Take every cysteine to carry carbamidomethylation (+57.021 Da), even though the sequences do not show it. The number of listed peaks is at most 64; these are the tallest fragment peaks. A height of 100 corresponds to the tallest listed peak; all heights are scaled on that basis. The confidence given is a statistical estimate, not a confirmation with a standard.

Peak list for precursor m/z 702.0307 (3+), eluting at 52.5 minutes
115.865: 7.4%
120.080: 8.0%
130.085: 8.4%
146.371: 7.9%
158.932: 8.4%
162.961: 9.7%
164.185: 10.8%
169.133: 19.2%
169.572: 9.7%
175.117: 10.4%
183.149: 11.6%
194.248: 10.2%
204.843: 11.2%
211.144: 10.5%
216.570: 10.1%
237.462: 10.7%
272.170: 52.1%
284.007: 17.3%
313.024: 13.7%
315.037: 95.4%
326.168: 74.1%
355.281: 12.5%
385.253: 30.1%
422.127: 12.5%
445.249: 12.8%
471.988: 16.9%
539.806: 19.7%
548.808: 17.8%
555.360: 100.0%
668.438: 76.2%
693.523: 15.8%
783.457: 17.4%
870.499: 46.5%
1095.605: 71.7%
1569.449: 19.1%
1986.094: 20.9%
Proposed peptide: SDDGPVLPLDPQSDLGIIPR, probability 90%
Mods: none
Molecular formula: C92H150N24O32
Calculated monoisotopic mass: 2103.0848 Da
Share of listed intensity explained: 55%
Bond coverage: 8 of 19
Measured neutral mass: 2103.070 Da
Stretches of unproven order: S1-D10, P11-Q12, G16-I17
Annotated peaks: 555.360 is y5; 668.438 is y6; 326.168 is int PLD; 1095.605 is y10; 272.170 is y2; 870.499 is y8; 385.253 is y3; 783.457 is y7; 183.149 is int LP-CO; 211.144 is int LP; 175.117 is y1

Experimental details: Sample origin: Homo sapiens. Fragmentation technique: HCD.